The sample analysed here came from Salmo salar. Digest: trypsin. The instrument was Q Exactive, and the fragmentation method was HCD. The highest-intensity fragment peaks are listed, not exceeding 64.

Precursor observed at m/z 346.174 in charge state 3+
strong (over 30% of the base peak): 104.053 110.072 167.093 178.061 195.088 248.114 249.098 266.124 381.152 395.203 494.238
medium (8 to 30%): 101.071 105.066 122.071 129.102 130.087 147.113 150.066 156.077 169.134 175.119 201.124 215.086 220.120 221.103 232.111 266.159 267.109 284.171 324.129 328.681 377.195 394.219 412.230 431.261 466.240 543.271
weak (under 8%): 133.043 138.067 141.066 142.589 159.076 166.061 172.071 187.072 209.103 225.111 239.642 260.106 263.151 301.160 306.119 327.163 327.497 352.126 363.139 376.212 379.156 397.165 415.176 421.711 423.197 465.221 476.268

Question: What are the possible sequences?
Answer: GHADLMQHK (fairly high)

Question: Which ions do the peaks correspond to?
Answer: 147.113 = y1, 284.171 = y2, 142.589 = y2++, 412.230 = y3, 543.271 = y4, 328.681 = y5++, 421.711 = y7++, 327.163 = y8+++, 195.088 = b2, 266.124 = b3, 381.152 = b4, 494.238 = b5, 129.102 = y1-H2O, 130.087 = y1-NH3, 266.159 = y2-H2O, 394.219 = y3-H2O, 395.203 = y3-NH3, 248.114 = b3-H2O, 363.139 = b4-H2O, 167.093 = a2, 466.240 = a5, 159.076 = internal AD-CO, 187.072 = internal AD, 209.103 = internal HA, 232.111 = internal MQ-CO, 260.106 = internal MQ, 324.129 = internal HAD, 397.165 = internal MQH, 101.071 = imm. Q, 104.053 = imm. M, 110.072 = imm. H